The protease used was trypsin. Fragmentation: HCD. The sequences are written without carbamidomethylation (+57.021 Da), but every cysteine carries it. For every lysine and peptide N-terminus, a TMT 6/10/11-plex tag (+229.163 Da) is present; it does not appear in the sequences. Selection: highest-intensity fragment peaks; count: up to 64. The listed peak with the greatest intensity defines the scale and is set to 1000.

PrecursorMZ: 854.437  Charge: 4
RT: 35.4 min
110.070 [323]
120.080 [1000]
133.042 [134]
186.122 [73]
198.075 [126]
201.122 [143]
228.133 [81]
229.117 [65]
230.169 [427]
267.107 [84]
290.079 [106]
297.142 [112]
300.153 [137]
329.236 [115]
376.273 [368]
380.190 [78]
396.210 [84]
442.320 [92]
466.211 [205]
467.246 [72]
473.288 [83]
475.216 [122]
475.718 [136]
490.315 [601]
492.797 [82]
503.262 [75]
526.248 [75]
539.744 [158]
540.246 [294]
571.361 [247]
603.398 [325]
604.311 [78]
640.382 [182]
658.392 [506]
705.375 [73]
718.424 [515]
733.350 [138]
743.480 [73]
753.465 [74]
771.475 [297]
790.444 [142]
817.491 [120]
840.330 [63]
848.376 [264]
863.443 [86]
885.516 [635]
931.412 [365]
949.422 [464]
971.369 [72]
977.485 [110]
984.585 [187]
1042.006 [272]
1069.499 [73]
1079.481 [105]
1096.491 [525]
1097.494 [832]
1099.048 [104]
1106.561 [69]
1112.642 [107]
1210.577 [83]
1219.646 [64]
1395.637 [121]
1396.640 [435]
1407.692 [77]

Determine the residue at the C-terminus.
The residue is lysine (K).

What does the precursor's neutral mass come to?
Taking the proton mass 1.00728 off the m/z and then multiplying by 4 gives 3413.719 Da.

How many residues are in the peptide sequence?
25 residues long.

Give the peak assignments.
110.070 → Imm-H
133.042 → Imm-C(cam)
230.169 → intact tag
329.236 → b1
376.273 → y1
380.190 → LHE internal
442.320 → b2
473.288 → y2-NH3
490.315 → y2
571.361 → b3
603.398 → y3
640.382 → b4-H2O
658.392 → b4
718.424 → y4
743.480 → a5
753.465 → b5-H2O
771.475 → b5
817.491 → y5
885.516 → b6
977.485 → b15 2+
984.585 → b7
1042.006 → b16 2+
1106.561 → y7
1112.642 → b8
1219.646 → y8

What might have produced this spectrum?
VLESINVQMDEDTLHEILCEVDLNK - almost certain, 99%

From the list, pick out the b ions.
b1, b2, b3, b4, b5, b6, b7, b8, b15 and b16.

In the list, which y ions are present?
y1, y2, y3, y4, y5, y7 and y8.

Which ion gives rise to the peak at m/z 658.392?
It is b4 at m/z 658.392: the first 4 residues (VLES), charge 1+.